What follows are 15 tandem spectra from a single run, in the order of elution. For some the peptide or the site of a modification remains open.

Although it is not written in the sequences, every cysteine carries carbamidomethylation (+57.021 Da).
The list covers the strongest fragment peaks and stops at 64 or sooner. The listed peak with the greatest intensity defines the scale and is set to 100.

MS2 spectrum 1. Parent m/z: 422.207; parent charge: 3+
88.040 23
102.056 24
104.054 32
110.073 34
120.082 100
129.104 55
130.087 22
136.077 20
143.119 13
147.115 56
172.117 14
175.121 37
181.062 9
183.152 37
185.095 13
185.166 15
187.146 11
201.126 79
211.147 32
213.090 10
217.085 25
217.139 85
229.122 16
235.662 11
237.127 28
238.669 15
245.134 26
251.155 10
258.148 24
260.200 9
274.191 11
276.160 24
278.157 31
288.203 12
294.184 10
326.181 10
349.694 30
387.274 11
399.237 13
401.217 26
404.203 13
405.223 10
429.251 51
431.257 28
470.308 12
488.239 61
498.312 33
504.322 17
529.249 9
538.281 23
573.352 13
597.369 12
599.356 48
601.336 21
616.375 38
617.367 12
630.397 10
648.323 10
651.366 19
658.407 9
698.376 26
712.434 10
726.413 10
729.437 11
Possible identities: no peptide assigned

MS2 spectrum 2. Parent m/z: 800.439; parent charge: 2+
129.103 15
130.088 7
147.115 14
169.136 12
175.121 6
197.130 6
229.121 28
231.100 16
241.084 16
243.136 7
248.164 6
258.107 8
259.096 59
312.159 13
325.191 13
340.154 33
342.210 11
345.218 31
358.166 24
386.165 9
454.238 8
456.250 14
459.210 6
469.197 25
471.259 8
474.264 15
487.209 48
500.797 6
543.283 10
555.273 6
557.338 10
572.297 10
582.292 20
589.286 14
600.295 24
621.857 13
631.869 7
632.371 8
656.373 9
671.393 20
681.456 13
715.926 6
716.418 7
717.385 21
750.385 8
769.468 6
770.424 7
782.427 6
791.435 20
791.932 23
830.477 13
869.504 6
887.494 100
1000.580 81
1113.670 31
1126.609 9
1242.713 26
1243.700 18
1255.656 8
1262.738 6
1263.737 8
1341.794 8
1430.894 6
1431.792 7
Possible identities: unassigned

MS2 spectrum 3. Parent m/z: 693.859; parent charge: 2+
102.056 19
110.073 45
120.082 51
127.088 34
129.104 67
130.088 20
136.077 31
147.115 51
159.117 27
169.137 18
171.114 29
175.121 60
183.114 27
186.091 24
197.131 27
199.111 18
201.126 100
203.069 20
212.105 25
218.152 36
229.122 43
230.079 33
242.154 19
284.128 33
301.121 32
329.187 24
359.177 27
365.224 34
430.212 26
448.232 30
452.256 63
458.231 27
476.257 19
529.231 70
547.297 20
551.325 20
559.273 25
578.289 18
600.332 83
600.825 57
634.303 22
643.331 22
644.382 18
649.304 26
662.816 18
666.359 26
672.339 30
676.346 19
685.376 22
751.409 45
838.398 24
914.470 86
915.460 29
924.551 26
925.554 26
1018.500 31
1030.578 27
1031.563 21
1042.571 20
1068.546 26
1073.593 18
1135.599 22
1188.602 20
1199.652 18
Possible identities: no reliable match

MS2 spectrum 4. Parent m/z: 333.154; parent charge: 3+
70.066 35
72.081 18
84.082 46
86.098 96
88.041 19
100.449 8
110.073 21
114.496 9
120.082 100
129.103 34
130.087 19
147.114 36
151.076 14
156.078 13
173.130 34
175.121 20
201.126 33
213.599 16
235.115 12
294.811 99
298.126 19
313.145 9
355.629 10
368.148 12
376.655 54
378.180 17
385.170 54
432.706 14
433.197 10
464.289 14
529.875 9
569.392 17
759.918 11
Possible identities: no confident match

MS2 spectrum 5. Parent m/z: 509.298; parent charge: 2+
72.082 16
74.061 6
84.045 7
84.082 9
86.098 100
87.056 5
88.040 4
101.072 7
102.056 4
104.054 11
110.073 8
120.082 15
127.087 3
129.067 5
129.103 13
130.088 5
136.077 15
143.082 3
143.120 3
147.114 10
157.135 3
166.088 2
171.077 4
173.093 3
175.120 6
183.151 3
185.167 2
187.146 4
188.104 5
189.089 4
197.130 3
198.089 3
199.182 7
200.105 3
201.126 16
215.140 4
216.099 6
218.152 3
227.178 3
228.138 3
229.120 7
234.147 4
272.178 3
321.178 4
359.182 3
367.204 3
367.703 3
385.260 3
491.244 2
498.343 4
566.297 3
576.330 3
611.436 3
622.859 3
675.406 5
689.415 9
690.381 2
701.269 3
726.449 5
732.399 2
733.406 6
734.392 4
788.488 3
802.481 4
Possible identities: not identified

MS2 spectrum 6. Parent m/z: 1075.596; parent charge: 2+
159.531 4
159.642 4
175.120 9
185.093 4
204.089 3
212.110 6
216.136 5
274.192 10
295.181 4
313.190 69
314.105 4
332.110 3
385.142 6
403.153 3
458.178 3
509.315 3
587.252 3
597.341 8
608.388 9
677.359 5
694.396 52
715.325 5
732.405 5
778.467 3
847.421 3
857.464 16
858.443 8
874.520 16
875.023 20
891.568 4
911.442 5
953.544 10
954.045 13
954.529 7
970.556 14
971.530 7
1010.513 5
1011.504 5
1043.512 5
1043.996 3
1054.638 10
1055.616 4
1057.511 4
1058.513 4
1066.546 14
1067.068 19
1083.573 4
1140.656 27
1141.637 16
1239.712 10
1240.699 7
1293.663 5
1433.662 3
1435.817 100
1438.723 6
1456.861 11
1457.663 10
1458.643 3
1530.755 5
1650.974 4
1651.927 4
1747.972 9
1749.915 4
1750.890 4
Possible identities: {"EDSAPSKPVVGIIYPPPEVR": "99%"}
Elemental formula: C98H156N24O30 | Backbone bonds with an ion: 14 of 19 | Protein's organism: Homo sapiens
Ion assignments: 175.120 is y(1), 185.093 is PS internal, 216.136 is SK internal, 274.192 is y(2), 295.181 is PSK-H2O internal, 313.190 is PSK internal, 314.105 is b(3)-H2O, 332.110 is b(3), 385.142 is b(4)-H2O, 403.153 is b(4), 509.315 is PSKPV internal, 597.341 is y(5), 677.359 is y(6)-NH3, 694.396 is y(6), 715.325 is b(7), 857.464 is y(7), 874.520 is y(16)^2, 875.023 is y(16)^2 M+1, 911.442 is b(9), 953.544 is y(18)^2, 954.045 is y(18)^2 M+1, 970.556 is y(8), 1010.513 is b(10), 1067.068 is p-NH3^2, 1140.656 is y(10), 1239.712 is y(11), 1435.817 is y(13), 1650.974 is y(15), 1747.972 is b(17)

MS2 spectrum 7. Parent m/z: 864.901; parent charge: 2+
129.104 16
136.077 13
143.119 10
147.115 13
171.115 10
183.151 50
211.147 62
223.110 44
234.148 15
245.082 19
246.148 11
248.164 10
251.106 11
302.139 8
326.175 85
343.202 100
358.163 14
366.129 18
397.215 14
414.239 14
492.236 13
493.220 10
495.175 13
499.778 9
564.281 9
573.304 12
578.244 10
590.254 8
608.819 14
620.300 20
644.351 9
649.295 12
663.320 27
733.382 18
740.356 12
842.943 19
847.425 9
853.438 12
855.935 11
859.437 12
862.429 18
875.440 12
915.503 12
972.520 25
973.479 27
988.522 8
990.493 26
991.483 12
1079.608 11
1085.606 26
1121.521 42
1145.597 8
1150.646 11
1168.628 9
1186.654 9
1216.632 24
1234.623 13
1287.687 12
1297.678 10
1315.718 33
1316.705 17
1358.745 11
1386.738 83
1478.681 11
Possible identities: unidentified

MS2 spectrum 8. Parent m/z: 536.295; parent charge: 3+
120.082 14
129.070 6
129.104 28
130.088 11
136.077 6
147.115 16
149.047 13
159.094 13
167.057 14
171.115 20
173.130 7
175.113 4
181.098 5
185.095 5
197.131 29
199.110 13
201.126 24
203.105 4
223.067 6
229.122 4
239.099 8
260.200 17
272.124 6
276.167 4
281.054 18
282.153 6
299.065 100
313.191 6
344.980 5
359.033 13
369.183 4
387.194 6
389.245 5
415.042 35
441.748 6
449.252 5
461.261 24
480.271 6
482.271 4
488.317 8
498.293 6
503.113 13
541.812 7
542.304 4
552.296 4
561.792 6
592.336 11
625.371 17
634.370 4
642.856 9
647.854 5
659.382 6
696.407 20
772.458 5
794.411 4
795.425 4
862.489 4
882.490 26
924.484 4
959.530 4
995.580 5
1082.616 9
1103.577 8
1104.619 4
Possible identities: not identified

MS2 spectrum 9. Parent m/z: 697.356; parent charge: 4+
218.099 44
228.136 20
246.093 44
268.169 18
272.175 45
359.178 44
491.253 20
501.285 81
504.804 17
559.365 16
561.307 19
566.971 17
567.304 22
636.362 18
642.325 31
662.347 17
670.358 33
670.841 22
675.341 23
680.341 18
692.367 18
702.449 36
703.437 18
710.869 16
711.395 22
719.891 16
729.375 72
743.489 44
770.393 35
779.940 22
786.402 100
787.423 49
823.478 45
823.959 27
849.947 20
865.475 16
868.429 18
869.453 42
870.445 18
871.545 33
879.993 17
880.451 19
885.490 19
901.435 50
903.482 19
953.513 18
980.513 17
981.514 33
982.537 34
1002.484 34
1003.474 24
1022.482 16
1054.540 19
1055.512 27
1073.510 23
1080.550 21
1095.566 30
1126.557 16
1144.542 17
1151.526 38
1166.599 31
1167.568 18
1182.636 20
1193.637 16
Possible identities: not identified

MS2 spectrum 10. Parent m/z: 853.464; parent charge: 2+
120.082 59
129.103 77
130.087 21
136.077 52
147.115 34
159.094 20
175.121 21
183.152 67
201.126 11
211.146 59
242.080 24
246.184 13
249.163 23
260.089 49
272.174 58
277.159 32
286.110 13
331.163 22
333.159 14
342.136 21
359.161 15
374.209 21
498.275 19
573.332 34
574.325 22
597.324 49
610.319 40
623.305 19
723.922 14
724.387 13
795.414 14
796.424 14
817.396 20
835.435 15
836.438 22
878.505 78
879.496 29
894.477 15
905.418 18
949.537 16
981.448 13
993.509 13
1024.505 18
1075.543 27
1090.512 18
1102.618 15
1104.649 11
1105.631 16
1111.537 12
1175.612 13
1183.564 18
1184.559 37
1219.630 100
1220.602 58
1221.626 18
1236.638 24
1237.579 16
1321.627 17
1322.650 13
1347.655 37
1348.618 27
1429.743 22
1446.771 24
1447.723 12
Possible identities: {"IYPLPEDPAIPMPPR": "85%", "another sequence or form": "15%"}
Elemental formula: C80H124N18O21S | Backbone bonds with an ion: 8 of 14 | Protein's organism: Homo sapiens
Ion assignments: 136.077 is immonium Y, 175.121 is y(1), 249.163 is a(2), 272.174 is y(2), 277.159 is b(2), 342.136 is PED internal, 374.209 is b(3), 597.324 is y(5), 610.319 is y(11)^2, 878.505 is y(8), 993.509 is y(9), 1219.630 is y(11), 1429.743 is y(13)

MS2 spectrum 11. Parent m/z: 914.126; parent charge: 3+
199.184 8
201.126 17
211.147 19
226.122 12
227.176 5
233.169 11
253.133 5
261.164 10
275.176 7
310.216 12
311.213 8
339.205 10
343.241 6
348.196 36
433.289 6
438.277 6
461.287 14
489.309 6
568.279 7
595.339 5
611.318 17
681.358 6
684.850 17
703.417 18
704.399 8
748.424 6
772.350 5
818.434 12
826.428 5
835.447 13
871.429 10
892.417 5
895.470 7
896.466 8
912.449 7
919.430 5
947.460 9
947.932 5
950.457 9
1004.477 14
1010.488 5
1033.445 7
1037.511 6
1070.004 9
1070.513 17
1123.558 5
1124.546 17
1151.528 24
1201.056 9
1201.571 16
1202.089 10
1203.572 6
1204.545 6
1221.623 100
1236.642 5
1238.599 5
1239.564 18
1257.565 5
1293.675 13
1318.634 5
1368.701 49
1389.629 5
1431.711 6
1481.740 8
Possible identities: not identified

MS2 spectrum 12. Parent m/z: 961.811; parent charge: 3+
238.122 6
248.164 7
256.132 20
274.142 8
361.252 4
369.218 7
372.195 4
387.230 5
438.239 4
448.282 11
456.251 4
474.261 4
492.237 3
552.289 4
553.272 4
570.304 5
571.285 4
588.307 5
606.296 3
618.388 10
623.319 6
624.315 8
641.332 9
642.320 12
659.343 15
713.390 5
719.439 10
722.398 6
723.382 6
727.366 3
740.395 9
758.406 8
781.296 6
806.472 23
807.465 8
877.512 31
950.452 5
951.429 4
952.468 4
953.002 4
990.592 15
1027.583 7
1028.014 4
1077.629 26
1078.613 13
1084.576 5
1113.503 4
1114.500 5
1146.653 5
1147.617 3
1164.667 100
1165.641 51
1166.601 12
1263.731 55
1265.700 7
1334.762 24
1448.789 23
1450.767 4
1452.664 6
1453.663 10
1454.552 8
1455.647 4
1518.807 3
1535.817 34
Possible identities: no reliable match

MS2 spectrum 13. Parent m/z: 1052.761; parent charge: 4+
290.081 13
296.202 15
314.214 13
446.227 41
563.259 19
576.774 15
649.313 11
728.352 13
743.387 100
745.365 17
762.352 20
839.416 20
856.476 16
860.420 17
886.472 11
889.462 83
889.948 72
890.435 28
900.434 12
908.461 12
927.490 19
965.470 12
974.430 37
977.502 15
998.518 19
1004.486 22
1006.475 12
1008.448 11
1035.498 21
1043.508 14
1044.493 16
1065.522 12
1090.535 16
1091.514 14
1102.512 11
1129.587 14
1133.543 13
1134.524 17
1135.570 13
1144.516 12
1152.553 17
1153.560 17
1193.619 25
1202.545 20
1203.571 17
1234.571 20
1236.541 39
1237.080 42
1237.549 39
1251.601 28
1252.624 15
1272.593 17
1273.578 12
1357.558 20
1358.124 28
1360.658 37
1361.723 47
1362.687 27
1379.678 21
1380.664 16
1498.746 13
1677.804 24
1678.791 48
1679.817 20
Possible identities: unidentified

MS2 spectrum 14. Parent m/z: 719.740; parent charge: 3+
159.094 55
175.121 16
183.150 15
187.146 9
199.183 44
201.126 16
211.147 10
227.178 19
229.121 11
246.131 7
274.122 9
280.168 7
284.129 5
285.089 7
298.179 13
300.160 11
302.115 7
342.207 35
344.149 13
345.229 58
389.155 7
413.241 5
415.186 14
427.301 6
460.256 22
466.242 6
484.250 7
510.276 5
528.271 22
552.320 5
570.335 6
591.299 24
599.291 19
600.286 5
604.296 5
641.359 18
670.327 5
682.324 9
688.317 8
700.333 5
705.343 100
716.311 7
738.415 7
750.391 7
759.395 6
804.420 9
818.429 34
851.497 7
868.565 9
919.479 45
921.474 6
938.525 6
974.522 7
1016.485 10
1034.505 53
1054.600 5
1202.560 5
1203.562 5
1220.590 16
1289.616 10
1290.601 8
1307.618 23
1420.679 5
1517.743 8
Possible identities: not identified

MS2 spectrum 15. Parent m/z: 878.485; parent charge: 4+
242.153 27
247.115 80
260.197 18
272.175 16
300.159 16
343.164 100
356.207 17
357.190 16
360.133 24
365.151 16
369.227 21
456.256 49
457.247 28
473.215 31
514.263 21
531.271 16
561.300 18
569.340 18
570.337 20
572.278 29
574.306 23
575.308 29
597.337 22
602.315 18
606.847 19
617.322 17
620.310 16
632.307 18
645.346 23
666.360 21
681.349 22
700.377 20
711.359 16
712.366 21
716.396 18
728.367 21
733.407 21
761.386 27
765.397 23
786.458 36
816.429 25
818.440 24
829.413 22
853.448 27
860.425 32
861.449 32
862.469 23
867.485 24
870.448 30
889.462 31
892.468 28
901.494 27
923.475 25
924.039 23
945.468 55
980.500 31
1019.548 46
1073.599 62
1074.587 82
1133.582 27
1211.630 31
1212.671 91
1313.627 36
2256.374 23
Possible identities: not identified

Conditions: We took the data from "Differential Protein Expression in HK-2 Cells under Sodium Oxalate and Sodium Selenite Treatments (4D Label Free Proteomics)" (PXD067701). Biological source: Homo sapiens. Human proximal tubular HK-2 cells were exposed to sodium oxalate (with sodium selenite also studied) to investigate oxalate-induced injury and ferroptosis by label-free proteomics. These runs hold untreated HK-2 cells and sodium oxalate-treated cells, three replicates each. Sample details: strain: HK-2; material: cells; treatment: sodium oxalate. The protein sample was treated with trypsin for digestion. Acquisition: HCD on Q Exactive.